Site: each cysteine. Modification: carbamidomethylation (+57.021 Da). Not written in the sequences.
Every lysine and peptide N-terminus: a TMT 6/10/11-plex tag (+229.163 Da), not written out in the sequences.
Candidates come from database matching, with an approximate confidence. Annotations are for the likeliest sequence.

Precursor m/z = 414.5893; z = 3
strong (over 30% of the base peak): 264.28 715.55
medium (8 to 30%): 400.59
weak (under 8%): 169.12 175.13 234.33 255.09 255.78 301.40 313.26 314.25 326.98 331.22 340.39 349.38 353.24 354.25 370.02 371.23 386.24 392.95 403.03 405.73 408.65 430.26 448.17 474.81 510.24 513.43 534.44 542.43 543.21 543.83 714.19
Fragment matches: {"y1+ +R": 175.13, "y4++ +PVR": 264.28, "b2+ +GL": 400.59, "b5+ +LSD": 715.55, "b8++ +PVR": 534.44}
Candidate peptides:
1. GLLSDPVRR - secure
Chemical formula: C51[13C]4H97N16[15N]O15; Error: +0.5 ppm; Backbone bonds with an ion: 3 of 8; Protein: GPI-anchor transamidase component GPAA1 (GPAA1, O43292); Location: 2-10; Order not shown by the fragments: G1-L2, L3-D5, P6-R8

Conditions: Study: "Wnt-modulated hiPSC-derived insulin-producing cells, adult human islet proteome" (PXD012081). The specimen is from Homo sapiens. Sample details: run type: fraction series; material: hiPSC-derived pancreatic endocrine cells and adult pancreatic islets (mixed in TMT pool); extract: basic pH reversed-phase peptide fraction. The protein sample was treated with trypsin for digestion. The instrument was Orbitrap Fusion, and the fragmentation method was CID. MS2 resolution: low (0.5 m/z tolerance).